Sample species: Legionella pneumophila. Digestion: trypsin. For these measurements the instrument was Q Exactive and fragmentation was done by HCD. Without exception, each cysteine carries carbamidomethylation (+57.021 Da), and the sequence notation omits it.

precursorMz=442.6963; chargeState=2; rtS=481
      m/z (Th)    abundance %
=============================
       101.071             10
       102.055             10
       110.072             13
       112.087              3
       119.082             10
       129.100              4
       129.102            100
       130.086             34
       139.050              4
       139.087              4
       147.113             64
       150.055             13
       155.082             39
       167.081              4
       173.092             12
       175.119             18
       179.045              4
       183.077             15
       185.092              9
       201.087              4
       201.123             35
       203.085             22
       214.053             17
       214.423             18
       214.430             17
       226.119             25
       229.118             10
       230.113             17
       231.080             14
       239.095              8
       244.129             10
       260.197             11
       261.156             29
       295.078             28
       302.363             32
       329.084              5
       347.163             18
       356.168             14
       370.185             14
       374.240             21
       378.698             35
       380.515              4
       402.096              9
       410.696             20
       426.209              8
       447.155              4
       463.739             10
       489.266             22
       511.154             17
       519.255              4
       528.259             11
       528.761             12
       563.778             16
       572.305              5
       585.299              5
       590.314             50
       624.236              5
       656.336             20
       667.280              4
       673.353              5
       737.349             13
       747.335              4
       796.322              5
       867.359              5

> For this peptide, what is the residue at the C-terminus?
K = lysine.

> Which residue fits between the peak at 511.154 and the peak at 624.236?
The observed gap, 113.082, agrees with the residue mass of leucine or isoleucine (L/I), 113.084.

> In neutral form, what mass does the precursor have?
It comes to 883.378 Da, via (m/z − 1.00728) × 2.

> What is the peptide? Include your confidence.
1. M[Oxidation]M[Oxidation]TDLNK 99%

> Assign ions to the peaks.
129.102 y1-H2O, 130.086 y1-NH3, 147.113 y1, 231.080 b2-CH4SO, 244.129 y2-NH3, 261.156 y2, 295.078 b2, 374.240 y3, 410.696 p-CH4SO++, 447.155 b4-CH4SO, 489.266 y4, 511.154 b4, 572.305 y5-H2O, 590.314 y5, 624.236 b5, 673.353 y6-CH4SO, 737.349 y6

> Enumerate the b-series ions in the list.
b2, b4 and b5.